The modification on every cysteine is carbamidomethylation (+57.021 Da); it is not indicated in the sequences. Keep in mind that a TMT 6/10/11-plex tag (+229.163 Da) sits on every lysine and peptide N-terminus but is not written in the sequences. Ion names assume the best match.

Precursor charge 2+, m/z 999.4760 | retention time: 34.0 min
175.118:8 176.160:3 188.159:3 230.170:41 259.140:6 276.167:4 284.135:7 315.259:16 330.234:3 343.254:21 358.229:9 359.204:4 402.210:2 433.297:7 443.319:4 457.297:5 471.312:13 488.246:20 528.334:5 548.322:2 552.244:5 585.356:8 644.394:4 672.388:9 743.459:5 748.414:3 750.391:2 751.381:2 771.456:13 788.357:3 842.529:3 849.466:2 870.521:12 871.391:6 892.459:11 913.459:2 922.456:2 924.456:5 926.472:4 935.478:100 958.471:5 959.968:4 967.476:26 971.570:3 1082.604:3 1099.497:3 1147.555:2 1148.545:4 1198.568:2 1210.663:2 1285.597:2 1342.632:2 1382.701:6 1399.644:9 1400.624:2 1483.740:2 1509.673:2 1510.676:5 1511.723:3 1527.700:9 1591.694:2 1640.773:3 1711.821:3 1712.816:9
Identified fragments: y1 at 175.118, y2 at 276.167, y4 at 552.244, b1 at 343.254, b2 at 471.312, b3 at 528.334, b4 at 585.356, b5 at 672.388, b6 at 771.456, b7 at 870.521, y2-NH3 at 259.140, y3-CH4SO at 359.204, y4-CH4SO at 488.246, y7-CH4SO at 788.357, y15-CH4SO at 1591.694, b9-CH4SO at 1082.604, b10-CH4SO at 1210.663, a1 at 315.259, a2 at 443.319, a5 at 644.394, a6 at 743.459, a7 at 842.529, prec-CH4SO(2+) at 967.476, cleaved tag at 230.170
Best hit: IQGGSVVEM[+15.9949]QGDEM[+15.9949]TR
Chance of being right: 0.99
Lower-ranked matches: nothing close
Modifications: oxidation on M9 and oxidation on M14
Chemical formula: C77[13C]4H137N22[15N]O31S2
Intensity explained: 48%
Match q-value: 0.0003
Source protein: Isocitrate dehydrogenase [NADP] cytoplasmic (Idh1, O88844)
Protein's organism: Mus musculus
Precursor neutral mass: 1996.937 Da

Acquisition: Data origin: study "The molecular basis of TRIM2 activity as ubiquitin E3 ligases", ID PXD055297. The study's record names Homo sapiens and Mus musculus. Sample conditions: method: TMT isobaric labelling, high pH reversed-phase fractionation, nanoLC-MS/MS DDA; fraction: fraction 7. enzyme=trypsin. Fragmentation type: HCD.